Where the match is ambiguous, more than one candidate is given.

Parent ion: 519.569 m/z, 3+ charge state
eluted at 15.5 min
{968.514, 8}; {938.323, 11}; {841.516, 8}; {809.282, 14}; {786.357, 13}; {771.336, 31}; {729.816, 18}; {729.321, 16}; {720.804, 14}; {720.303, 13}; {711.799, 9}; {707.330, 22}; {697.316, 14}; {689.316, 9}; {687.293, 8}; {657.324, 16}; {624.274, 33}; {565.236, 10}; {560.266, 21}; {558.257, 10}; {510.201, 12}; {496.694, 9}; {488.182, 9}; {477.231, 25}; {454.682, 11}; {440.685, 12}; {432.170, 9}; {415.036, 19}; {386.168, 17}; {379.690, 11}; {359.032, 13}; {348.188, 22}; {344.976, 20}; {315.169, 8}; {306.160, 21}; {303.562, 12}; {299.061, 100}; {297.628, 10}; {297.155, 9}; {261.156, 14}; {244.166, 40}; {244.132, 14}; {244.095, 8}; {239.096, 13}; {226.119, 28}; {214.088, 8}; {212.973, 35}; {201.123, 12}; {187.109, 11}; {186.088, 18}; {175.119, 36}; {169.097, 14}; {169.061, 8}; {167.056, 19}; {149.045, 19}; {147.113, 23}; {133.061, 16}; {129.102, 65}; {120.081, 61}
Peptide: VDKANEEFM[+15.9949]ESNK
Confidence: 0.99
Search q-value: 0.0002 | From protein: ferroxidase (CP, A0AAA9T0U0) | Protein positions: 935-947 | Protein's organism: Bos taurus | Order not fixed by the main ion series: D2-E6
Ion assignments: 120.081: immonium F, 129.102: y1-H2O+, 147.113: y1+, 187.109: a2+, 244.132: y2-NH3+, 261.156: y2+, 315.169: int(DKA), 348.188: y3+, 386.168: y6++, 477.231: y4+, 560.266: y5-CH4SO+, 624.274: y5+, 657.324: b6+, 697.316: y12-CH4SO++, 720.303: y12-H2O++, 720.804: y12-NH3++, 729.321: y12++, 729.816: y12++ M+1, 771.336: y6+, 786.357: b7+

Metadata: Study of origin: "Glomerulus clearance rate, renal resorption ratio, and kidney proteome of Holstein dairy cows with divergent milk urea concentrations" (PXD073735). This sample is of Bos taurus origin. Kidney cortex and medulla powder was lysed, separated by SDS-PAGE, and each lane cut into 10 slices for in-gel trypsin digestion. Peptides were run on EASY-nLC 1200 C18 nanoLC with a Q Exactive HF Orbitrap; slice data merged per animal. Sample conditions: strain: German Holstein; material: kidney cortex and medulla; medium: total mixed ration, 15% crude protein. Protein digestion was performed with trypsin. Run on Q Exactive HF.